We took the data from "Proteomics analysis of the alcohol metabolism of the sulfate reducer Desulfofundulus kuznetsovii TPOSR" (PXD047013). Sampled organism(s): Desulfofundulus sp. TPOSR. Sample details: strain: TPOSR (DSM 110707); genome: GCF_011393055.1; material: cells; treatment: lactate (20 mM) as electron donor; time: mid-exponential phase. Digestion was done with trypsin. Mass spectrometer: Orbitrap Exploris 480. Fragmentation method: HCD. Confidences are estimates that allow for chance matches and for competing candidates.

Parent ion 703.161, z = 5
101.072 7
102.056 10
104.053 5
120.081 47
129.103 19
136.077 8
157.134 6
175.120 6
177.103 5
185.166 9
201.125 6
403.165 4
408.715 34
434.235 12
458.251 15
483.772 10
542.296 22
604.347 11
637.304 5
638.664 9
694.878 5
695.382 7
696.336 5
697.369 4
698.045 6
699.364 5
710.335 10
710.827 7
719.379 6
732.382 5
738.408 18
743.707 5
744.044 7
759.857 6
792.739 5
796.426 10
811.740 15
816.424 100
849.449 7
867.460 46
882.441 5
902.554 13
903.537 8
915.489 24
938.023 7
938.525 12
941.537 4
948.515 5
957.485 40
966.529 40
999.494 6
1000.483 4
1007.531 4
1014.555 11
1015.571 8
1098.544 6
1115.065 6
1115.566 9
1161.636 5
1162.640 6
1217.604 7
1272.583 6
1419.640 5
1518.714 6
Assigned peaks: {"175.120": "y1+", "604.347": "y5+", "719.379": "y6+", "816.424": "y7+", "408.715": "y7++", "915.489": "y8+", "458.251": "y8++", "1014.555": "y9+", "1161.636": "y10+", "957.485": "y17++", "638.664": "y17+++", "1115.065": "y20++", "743.707": "y20+++", "792.739": "y21+++", "811.740": "y22+++", "882.441": "y24+++", "542.296": "b6+", "738.408": "b8+", "867.460": "b9+", "434.235": "b9++", "966.529": "b10+", "483.772": "b10++", "120.081": "b3-H2O++", "849.449": "b9-H2O+", "948.515": "b10-H2O+", "101.072": "imm(Q)", "102.056": "imm(E)", "744.044": "y20+++ M+1", "1115.566": "y20++ M+1", "1162.640": "y10+ M+1"}
Putative peptide: KAGPSTPVEVLGFSEVPHAGDQFFVVPDEKTAR
Match probability: 0.90
Calculated monoisotopic mass: 3510.7783 Da
Share of listed intensity explained: 70%
Backbone bonds with an ion: 15 of 32
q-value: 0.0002
Observed mass: 3510.769 Da